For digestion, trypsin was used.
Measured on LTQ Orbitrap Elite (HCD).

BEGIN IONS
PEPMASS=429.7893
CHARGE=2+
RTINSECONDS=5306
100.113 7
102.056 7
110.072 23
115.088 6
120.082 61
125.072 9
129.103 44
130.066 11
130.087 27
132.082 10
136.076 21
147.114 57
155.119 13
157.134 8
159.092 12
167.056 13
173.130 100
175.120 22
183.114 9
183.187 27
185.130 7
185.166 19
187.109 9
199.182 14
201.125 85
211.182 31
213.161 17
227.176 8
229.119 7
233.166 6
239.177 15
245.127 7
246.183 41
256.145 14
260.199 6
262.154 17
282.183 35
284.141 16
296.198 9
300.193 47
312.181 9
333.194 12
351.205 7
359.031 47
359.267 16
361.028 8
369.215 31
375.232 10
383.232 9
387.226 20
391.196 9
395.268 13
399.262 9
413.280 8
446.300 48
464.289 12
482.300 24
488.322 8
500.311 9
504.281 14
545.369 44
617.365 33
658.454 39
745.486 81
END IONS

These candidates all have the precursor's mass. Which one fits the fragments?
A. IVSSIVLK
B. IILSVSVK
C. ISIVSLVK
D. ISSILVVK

Candidate C. Count the b and y ions that match: 8 for A, 4 for B, 10 for C and 5 for D.

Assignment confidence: 99%
Assignments: 129.103 is y(1)-H2O | 130.087 is y(1)-NH3 | 147.114 is y(1) | 173.130 is a(2) | 183.114 is b(2)-H2O | 185.166 is int IV-CO | 187.109 is int VS | 201.125 is b(2) | 213.161 is int IV | 246.183 is y(2) | 282.183 is int SIV-H2O | 296.198 is b(3)-H2O | 300.193 is int SIV | 359.267 is y(3) | 387.226 is int SIVS | 395.268 is b(4)-H2O | 399.262 is int VSLV | 413.280 is b(4) | 446.300 is y(4) | 482.300 is b(5)-H2O | 500.311 is b(5) | 545.369 is y(5) | 658.454 is y(6) | 745.486 is y(7)